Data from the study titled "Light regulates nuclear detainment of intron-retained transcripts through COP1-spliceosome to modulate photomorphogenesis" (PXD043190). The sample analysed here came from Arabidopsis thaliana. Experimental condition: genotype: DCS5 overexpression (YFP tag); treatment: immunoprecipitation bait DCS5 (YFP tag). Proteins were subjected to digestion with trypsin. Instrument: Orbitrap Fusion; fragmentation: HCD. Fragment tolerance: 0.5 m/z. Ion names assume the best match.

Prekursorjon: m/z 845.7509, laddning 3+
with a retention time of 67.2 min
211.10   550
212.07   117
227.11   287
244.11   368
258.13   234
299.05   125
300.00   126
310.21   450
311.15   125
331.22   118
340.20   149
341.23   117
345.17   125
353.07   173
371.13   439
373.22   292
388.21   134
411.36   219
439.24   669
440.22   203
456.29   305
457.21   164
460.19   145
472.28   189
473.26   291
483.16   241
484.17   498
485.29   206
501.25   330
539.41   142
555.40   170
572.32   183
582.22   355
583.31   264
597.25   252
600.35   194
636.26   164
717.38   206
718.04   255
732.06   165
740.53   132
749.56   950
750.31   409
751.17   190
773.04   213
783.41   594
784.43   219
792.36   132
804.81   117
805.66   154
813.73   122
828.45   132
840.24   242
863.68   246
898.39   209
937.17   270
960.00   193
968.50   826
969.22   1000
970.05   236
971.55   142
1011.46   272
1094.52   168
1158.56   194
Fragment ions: 460.19 (y4) | 597.25 (y5 +H) | 783.41 (y7 +GE) | 898.39 (y8 +D) | 1011.46 (y9 +L) | 1158.56 (y10 +M[Oxidation]) | 636.26 (y11++ +I) | 749.56 (y13++ +PE) | 863.68 (y15++ +VE) | 968.50 (y17++ +PI) | 244.11 (b2 +QD) | 331.22 (b3 +S) | 388.21 (b4 +G) | 501.25 (b5 +L) | 600.35 (b6 +V) | 740.53 (y13-H2O++) | 227.11 (b2-NH3) | 371.13 (b4-NH3) | 484.17 (b5-NH3) | 582.22 (b6-H2O) | 473.26 (a5) | 572.32 (a6) | 485.29 (b5-NH3 M+1) | 784.43 (y7 M+1)
Candidate sequences:
1. QDSGLVPIVEPEIM[Oxidation]LDGEHGIDR: 99%
Modified residues: oxidation on M14
Elemental formula: C108H175N29O39S
Explained intensity: 44%
Bonds covered: 14 of 22
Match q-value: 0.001
Termini: one end was not made by the enzyme
Residues the ladder does not order: Q1-D2, P7-I8, V9-E10, P11-E12, G17-E18, G20-R23